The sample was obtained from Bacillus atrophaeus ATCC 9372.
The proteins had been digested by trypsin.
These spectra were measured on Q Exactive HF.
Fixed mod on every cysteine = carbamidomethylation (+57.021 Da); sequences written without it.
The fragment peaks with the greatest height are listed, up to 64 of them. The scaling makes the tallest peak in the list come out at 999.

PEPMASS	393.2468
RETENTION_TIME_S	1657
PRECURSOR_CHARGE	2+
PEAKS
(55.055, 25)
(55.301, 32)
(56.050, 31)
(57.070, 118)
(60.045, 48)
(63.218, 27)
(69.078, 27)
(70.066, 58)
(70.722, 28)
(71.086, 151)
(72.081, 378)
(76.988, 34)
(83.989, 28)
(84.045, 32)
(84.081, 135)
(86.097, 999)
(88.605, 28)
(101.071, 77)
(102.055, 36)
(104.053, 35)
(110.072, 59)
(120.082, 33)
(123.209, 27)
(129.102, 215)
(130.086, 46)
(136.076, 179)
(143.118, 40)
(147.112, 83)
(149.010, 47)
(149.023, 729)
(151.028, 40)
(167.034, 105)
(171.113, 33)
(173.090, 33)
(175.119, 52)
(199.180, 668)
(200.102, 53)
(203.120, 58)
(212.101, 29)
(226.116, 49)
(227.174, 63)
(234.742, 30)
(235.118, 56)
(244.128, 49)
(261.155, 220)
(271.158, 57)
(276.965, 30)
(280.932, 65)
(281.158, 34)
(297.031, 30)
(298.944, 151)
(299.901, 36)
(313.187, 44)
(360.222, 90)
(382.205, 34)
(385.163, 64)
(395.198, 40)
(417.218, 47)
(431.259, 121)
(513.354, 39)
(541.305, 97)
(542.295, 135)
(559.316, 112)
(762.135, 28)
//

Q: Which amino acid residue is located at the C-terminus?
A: Lysine (K)

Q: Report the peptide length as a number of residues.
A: Number of residues: 7.

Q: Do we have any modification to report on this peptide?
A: Modifications to report: none.

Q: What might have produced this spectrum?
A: LIQAVNK [confident]

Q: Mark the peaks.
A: y1 +K (147.11), y2 +N (261.16), y3 +V (360.22), y4 +A (431.26), y5 +Q (559.32), b2 +LI (227.17), y1-H2O (129.10), y1-NH3 (130.09), y2-NH3 (244.13), y5-NH3 (542.30), a2 (199.18), AV-CO internal (143.12), AV internal (171.11), QA internal (200.10), IQA internal (313.19), immonium V (72.08), immonium Q-NH3 (84.05), immonium K-NH3 (84.08), immonium L/I (86.10), immonium Q (101.07)